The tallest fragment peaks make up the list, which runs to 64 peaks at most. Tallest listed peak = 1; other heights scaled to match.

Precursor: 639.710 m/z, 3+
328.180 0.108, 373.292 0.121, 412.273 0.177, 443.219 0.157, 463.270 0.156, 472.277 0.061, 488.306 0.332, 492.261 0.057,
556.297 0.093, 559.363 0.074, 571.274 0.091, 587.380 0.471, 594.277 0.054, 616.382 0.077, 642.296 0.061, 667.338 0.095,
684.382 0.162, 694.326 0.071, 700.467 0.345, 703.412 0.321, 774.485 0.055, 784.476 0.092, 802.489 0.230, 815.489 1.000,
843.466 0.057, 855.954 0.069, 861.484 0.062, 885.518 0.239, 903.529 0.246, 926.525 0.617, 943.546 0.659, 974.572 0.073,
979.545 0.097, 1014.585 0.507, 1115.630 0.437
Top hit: GKLIFGSVTAQDLVDIIK 99%
PTMs: none; Molecular formula: C88H149N21O26; Theoretical neutral mass: 1916.0983 Da; Precursor neutral mass: 1916.108 Da; Order not fixed by the main ion series: G1-F5, D15-K18
Fragment matches:
328.180 0.108 [unknown], 373.292 0.121 [unknown], 412.273 0.177 [unknown], 443.219 0.157 [unknown], 463.270 0.156 [y8-H2O++], 472.277 0.061 [y8++], 488.306 0.332 [y4], 492.261 0.057 [unknown],
556.297 0.093 [unknown], 559.363 0.074 [b5], 571.274 0.091 [unknown], 587.380 0.471 [y5], 594.277 0.054 [unknown], 616.382 0.077 [b6], 642.296 0.061 [unknown], 667.338 0.095 [unknown],
684.382 0.162 [unknown], 694.326 0.071 [unknown], 700.467 0.345 [y6], 703.412 0.321 [b7], 774.485 0.055 [a8], 784.476 0.092 [b8-H2O], 802.489 0.230 [b8], 815.489 1.000 [y7],
843.466 0.057 [unknown], 855.954 0.069 [unknown], 861.484 0.062 [unknown], 885.518 0.239 [b9-H2O], 903.529 0.246 [b9], 926.525 0.617 [y8-NH3], 943.546 0.659 [y8], 974.572 0.073 [b10],
979.545 0.097 [unknown], 1014.585 0.507 [y9], 1115.630 0.437 [y10]

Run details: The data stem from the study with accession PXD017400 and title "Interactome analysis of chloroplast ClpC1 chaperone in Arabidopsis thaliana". The sample was prepared from Arabidopsis thaliana. Conditions of this sample: material: rosette leaf, StrepTactin affinity eluate. The proteins underwent trypsin digestion. Acquisition instrument: Q Exactive.